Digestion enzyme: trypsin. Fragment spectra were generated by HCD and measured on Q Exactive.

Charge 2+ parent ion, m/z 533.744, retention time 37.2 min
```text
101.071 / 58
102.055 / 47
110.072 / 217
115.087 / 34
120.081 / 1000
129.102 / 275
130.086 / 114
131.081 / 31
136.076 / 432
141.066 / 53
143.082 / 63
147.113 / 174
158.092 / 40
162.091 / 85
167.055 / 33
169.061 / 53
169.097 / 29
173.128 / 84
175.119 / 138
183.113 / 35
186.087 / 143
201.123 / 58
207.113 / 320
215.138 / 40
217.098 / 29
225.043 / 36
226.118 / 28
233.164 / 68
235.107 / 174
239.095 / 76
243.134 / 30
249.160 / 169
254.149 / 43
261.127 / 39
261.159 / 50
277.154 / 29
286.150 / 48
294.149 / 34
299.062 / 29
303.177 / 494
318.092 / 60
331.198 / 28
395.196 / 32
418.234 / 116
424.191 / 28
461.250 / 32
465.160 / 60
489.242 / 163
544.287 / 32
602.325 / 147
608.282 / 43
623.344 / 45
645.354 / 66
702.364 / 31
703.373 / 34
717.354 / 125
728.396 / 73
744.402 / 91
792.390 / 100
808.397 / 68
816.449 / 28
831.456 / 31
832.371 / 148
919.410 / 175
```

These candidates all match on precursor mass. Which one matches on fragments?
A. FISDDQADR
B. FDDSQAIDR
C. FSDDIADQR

C
Number of matched b and y ions: 4 for A, 4 for B and 9 for C.

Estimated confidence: near certain, 99%
Peaks accounted for:
- 175.119: y1
- 303.177: y2
- 489.242: y4
- 602.325: y5
- 717.354: y6
- 832.371: y7
- 919.410: y8
- 235.107: b2
- 465.160: b4
- 158.092: y1-NH3
- 286.150: y2-NH3
- 217.098: b2-H2O
- 207.113: a2
- 318.092: int. SDD
- 101.071: imm(Q)
- 120.081: imm(F)